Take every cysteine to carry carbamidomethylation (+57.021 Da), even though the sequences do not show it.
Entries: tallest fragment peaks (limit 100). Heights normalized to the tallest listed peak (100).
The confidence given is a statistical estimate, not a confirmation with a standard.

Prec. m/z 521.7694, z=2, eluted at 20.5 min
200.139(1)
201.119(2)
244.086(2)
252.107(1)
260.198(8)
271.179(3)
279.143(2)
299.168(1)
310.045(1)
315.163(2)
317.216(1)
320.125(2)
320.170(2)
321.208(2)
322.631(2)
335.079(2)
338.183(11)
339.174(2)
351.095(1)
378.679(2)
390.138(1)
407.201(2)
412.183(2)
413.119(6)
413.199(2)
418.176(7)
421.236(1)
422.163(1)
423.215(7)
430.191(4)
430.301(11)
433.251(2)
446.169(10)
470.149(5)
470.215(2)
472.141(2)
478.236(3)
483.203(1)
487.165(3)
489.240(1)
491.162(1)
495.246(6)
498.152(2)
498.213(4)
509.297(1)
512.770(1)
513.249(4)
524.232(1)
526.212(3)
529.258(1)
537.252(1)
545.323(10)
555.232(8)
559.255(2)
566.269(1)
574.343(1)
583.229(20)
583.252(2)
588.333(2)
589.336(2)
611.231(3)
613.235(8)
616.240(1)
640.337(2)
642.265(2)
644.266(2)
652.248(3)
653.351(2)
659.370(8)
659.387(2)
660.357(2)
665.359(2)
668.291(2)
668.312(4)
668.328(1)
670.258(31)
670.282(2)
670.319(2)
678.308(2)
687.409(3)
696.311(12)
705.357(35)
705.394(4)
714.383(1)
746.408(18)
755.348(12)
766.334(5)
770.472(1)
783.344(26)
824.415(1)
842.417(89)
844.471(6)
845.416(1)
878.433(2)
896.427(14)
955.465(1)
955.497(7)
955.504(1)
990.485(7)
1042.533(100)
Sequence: SLHCDGIIK
Estimated probability: 99%
Modifications: only the fixed ones
Elemental formula: C44H75N13O14S
Calculated monoisotopic mass: 1041.5277 Da
Error: -3.3 ppm
Cleavages seen: 8 of 8
Precursor neutral mass: 1041.524 Da
Cleavage: one end was not made by the enzyme
Peak identities: 1042.533 [precursor], 842.417 [y7], 705.357 [y6], 670.258 [b6], 783.344 [b7], 896.427 [b8], 755.348 [a7], 338.183 [b3], 430.301 [y4], 545.323 [y5], 446.169 [int(CDGI)], 260.198 [y2], 613.235 [b5], 413.119 [int(HCD)], 498.213 [b4], 513.249 [precursor-NH3^2+], 652.248 [b6-H2O], 470.215 [a4], 413.199 [y7-NH3^2+], 642.265 [a6], 320.170 [b3-H2O], 512.770 [precursor-H2O^2+], 955.504 [y8], 824.415 [y7-H2O]

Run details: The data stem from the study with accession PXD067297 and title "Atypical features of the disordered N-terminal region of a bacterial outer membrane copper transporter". Sample origin: Caulobacter vibrioides NA1000. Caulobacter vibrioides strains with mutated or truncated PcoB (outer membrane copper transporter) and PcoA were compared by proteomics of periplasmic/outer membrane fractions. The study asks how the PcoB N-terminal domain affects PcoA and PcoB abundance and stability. The sample: strain: NA1000; medium: PYE. Digested with trypsin. Instrument: timsTOF Pro.